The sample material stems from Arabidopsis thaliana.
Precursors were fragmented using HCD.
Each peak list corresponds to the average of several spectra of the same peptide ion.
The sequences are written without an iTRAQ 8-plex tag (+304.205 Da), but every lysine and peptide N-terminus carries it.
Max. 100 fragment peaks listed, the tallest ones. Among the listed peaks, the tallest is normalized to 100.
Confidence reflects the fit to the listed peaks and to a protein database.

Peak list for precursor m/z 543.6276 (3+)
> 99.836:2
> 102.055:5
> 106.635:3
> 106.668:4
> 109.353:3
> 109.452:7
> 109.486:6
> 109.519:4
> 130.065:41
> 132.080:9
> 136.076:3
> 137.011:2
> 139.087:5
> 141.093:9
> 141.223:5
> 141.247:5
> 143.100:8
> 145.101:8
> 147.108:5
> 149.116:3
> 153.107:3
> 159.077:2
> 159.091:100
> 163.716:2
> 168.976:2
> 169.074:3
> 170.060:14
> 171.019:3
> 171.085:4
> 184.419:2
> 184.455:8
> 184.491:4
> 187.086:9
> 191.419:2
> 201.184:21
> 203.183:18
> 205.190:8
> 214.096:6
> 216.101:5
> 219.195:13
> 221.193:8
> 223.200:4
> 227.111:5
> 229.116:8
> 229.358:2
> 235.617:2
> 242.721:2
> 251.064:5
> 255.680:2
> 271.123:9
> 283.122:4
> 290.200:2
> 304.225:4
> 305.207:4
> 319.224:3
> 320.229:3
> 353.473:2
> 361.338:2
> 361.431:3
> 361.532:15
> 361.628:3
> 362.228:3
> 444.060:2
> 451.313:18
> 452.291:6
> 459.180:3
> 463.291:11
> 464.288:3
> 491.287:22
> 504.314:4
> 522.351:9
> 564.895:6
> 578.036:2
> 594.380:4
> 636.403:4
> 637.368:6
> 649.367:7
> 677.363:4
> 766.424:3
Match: WWWEDAK - 99%
Monoisotopic mass: 1627.8608 Da
Backbone bonds with an ion: 6 of 6
Order not fixed by the main ion series: none
Annotation: 102.055 = imm. E | 159.091 = imm. W | 305.207 = whole tag | 451.313 = y1 | 463.291 = a1 | 464.288 = a1 isotope | 491.287 = b1 | 522.351 = y2 | 637.368 = y3 | 649.367 = a2 | 677.363 = b2 | 766.424 = y4